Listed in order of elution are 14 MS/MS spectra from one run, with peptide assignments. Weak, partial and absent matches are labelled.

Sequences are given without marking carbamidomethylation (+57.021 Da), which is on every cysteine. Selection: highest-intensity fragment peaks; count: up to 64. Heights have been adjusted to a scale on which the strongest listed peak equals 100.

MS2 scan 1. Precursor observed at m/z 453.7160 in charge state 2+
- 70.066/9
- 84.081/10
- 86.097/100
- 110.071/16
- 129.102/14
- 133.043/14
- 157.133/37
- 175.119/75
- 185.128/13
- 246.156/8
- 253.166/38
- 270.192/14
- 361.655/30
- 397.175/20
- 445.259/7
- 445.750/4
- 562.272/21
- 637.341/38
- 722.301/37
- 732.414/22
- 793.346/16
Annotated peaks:
immonium L/I: 86.097
y1: 175.119
y5: 722.301
a2: 157.133
y5++: 361.655
y4: 562.272
y6++: 397.175
immonium H: 110.071
y6: 793.346
immonium C(cam): 133.043
b2: 185.128
Call: LACSHYR (prob. 75%)

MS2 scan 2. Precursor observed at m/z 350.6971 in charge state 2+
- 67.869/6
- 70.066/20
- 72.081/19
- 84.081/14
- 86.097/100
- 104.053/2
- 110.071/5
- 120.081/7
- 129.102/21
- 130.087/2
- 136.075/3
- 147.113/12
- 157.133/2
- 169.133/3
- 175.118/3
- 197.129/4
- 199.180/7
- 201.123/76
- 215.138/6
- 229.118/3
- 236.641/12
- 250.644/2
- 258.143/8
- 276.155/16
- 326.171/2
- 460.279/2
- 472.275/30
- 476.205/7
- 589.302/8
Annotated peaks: nothing assigned
Call: no confident match

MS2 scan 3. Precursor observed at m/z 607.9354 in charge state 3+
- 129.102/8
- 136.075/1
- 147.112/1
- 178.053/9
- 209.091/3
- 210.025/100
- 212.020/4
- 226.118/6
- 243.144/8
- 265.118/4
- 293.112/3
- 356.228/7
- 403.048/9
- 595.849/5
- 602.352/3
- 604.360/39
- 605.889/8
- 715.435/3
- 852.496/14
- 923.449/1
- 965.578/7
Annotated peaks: nothing assigned
Call: unknown

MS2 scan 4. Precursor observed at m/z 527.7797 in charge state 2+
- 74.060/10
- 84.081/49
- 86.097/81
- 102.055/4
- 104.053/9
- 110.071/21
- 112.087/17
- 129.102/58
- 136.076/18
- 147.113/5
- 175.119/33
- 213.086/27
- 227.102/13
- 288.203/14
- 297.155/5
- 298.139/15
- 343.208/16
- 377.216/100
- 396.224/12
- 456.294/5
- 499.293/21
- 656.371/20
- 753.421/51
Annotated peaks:
y7++: 377.216
immonium L/I: 86.097
y7: 753.421
y1: 175.119
b2-H2O: 213.086
y6: 656.371
immonium R-NH3: 112.087
y3: 343.208
int(APE): 298.139
int(PE): 227.102
immonium T: 74.060
y4: 456.294
a1: 102.055
Call: ETAPEALAPR (prob. 90%)
Mass error: -0.6 ppm; Protein's organism: Pseudomonas putida

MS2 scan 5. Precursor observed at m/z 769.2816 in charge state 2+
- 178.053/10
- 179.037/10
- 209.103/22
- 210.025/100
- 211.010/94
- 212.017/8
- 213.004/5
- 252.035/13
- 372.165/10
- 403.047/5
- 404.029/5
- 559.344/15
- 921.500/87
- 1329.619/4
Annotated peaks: nothing assigned
Call: unidentified

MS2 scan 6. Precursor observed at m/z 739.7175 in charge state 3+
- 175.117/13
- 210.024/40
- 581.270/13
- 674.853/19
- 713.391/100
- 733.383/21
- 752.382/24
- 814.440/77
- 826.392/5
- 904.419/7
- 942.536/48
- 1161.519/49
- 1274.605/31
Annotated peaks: nothing assigned
Call: no peptide assigned

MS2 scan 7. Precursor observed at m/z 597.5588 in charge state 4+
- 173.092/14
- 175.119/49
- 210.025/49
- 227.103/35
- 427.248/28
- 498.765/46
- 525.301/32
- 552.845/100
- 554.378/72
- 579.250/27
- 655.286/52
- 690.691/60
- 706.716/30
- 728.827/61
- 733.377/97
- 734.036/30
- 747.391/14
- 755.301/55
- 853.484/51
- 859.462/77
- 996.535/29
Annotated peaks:
y8: 859.462
y1: 175.119
y9++: 498.765
b2: 173.092
y14++: 747.391
Call: TAQQQVTHGQQAIHGSLAQIDR (prob. 60%)

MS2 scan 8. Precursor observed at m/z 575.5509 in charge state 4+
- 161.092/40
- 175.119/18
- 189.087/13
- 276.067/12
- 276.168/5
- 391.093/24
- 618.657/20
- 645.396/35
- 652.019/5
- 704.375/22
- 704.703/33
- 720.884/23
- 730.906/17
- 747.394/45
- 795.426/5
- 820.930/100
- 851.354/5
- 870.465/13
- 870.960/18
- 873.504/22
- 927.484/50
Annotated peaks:
y14++: 820.930
y16++: 927.484
y13++: 747.394
a2: 161.092
y19+++ iso1: 704.703
y19+++: 704.375
y16+++: 618.657
y15++ iso1: 870.960
y1: 175.119
y15++: 870.465
b2: 189.087
Call: TSGTVNVFGHDLDREPSALKR (prob. 90%)
Mass error: +1.2 ppm; Protein's organism: Pseudomonas putida

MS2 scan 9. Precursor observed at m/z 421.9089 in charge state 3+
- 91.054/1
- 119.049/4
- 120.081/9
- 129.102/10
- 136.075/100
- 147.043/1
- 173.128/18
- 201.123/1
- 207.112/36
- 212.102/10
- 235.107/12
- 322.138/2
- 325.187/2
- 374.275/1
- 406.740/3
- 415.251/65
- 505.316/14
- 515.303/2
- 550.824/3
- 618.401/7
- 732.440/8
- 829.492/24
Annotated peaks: nothing assigned
Call: no confident match

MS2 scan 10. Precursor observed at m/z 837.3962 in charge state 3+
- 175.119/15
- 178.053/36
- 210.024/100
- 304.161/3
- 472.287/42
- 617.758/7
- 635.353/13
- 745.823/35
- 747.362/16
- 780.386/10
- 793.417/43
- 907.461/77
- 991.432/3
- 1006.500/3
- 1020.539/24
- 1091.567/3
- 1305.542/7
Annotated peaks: nothing assigned
Call: no reliable match

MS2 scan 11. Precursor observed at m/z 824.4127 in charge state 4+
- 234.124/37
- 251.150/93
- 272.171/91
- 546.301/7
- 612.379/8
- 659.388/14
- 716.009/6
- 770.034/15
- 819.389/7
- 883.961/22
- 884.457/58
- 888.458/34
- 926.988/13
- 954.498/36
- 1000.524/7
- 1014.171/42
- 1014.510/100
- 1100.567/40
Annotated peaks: nothing assigned
Call: no reliable match

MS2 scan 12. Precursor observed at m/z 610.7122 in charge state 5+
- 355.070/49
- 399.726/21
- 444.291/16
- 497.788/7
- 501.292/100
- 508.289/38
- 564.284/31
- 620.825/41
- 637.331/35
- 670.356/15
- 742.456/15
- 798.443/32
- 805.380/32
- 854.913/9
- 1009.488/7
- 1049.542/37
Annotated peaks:
b12++: 620.825
y4: 508.289
y9: 1049.542
y5: 637.331
y14++: 805.380
b11++: 564.284
y15++: 854.913
Call: RGDKVPANASMLTVDDSDKPAMLEGIYR (prob. 90%)
Mass error: +7.8 ppm; Protein's organism: Pseudomonas putida

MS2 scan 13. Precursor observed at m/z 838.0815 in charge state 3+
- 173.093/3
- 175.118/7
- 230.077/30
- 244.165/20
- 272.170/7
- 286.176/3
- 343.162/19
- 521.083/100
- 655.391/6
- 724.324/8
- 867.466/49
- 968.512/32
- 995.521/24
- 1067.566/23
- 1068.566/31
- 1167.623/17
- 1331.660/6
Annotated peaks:
y8: 867.466
y9: 968.512
y10: 1067.566
int(DLN): 343.162
y2: 272.170
y1: 175.118
y6: 655.391
Call: STAQLQGIDEIECVTPDLNGVPR (prob. 90%)
Mass error: -1.9 ppm

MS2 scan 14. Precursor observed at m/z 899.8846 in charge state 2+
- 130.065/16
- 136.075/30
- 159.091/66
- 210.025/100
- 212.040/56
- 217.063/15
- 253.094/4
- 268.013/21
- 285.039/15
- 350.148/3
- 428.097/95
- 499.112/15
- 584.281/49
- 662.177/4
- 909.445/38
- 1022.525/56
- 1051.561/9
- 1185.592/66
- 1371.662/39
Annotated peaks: nothing assigned
Call: no peptide assigned

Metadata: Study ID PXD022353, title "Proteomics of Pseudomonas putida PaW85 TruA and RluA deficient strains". Organism of origin: Pseudomonas putida KT2440. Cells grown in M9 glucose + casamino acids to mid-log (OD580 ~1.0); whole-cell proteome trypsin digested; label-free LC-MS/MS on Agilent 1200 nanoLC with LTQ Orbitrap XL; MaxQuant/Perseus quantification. Sample details: strain: PaW85 (KT2440 isogenic); material: whole cells; genotype: truA deletion; medium: M9 glucose + casamino acids; time: mid-log phase. Peptides were generated by digestion with trypsin. MS instrument: LTQ Orbitrap XL.